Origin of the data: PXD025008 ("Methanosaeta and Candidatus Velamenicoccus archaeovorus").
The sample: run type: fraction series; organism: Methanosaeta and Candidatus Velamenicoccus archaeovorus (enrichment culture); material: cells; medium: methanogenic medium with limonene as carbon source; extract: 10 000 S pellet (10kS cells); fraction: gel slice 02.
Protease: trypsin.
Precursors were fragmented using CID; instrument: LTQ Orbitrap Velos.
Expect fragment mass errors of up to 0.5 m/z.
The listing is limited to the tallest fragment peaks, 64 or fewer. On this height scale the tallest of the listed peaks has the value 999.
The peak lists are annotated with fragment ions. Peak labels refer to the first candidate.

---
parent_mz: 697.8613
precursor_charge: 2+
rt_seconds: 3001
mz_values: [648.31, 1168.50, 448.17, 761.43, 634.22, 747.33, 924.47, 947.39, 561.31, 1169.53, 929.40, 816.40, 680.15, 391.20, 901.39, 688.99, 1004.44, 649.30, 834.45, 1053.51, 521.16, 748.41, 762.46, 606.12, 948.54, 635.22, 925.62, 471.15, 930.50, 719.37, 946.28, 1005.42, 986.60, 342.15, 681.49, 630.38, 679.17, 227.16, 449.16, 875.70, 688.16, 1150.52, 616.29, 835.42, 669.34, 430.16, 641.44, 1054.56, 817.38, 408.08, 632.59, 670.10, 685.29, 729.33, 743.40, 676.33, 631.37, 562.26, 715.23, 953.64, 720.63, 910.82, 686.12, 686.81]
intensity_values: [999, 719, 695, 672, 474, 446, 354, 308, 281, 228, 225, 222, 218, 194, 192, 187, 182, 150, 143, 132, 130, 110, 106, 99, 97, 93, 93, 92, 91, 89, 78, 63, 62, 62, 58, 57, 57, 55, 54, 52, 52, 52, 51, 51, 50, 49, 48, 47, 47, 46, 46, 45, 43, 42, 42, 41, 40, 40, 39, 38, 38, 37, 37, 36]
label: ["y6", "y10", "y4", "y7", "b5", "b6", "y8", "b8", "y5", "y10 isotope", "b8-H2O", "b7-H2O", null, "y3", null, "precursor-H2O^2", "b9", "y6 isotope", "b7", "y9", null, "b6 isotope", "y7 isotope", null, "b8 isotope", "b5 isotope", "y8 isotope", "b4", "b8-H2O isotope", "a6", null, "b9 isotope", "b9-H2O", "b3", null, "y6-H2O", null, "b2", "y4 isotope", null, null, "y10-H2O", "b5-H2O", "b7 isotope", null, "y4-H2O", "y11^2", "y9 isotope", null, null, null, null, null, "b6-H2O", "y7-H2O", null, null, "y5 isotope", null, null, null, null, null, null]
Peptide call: IIDEYISLGSER
Confidence: 99%
Chemical formula: C61H99N15O22; Precursor error: -0.6 ppm; Share of listed intensity explained: 84%; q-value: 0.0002; Observed mass: 1393.708 Da